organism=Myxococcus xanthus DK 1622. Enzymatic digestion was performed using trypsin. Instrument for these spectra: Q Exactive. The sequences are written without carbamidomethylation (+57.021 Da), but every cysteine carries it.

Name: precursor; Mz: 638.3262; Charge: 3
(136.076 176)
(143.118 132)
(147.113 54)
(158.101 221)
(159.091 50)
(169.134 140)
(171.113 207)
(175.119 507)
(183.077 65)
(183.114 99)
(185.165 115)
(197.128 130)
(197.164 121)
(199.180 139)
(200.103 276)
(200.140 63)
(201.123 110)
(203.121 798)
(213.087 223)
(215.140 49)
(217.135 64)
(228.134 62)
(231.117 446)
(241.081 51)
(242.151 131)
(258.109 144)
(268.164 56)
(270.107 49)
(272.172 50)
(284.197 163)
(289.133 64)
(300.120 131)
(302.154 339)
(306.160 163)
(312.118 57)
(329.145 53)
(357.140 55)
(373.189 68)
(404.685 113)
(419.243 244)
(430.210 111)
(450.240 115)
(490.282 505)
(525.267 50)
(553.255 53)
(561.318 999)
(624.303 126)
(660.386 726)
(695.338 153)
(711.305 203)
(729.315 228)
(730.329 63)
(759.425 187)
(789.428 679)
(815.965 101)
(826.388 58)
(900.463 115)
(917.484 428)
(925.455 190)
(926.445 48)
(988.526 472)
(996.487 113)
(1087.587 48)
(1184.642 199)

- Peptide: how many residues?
  Peptide length = 19 residues.

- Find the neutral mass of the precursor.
  With 1.00728 as the proton mass, (m/z − 1.00728) × 3 = 1911.957 Da.

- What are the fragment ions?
  - 143.118: int. VA-CO
- 169.134: int. PV-CO
- 171.113: int. VA
- 175.119: y1
- 197.128: int. PV
- 200.103: int. AQ
- 203.121: a2
- 213.087: int. PD
- 231.117: b2
- 242.151: int. VAA
- 258.109: int. QE
- 268.164: int. PVA
- 270.107: int. GPD
- 289.133: y2-NH3
- 300.120: int. PDS
- 302.154: b3
- 306.160: y2
- 329.145: int. AQE
- 357.140: int. GPDS
- 373.189: b4
- 419.243: y3
- 430.210: b5
- 450.240: y8-H2O^2
- 490.282: y4
- 525.267: int. PVAQE
- 561.318: y5
- 660.386: y6
- 711.305: b8-H2O
- 729.315: b8
- 789.428: y7
- 826.388: b9
- 900.463: y8-NH3
- 917.484: y8
- 925.455: b10
- 988.526: y9
- 996.487: b11
- 1087.587: y10
- 1184.642: y11

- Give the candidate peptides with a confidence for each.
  {"MVAAGPDSPVAQEVAALMR": "very strong, 99%"}

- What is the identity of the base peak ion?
  m/z 561.318 = y5; the last 5 residues (AALMR), charge 1+.

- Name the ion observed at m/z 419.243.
  That's y3 at m/z 419.243, in other words the last 3 residues (LMR), charge 1+.